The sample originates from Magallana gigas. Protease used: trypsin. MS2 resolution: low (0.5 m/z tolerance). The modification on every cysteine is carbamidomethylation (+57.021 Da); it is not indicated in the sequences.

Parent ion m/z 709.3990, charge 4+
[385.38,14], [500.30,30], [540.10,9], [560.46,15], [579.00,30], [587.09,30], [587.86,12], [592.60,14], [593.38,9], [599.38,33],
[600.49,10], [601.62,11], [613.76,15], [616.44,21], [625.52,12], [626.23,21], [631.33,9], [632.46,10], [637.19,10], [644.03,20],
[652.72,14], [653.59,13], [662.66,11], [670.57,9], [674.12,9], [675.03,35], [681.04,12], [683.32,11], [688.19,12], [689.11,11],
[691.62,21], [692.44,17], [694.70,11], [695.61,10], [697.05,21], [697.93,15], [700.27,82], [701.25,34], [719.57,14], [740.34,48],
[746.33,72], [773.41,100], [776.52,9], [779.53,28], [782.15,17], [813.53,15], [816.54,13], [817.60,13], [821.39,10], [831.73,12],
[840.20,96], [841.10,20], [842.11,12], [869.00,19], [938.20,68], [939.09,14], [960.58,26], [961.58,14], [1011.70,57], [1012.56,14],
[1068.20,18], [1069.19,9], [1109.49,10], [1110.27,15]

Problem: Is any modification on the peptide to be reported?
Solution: No modification to report.

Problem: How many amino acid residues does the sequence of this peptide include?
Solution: 25 amino acid residues.

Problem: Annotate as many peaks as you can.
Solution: 385.38 -> y3+, 500.30 -> y4+, 599.38 -> y5+, 600.49 -> y5+ M+1, 662.66 -> b12++, 670.57 -> b6+, 675.03 -> b18+++, 700.27 -> y6+, 701.25 -> y6+ M+1, 719.57 -> b13++, 746.33 -> b20+++, 813.53 -> y7+, 840.20 -> b15++, 938.20 -> b17++, 960.58 -> y8+, 961.58 -> y8+ M+1, 1011.70 -> b18++, 1068.20 -> b19++

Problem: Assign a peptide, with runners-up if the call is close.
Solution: VVDKIDADKELPNLQPVFITVDPLR - 99%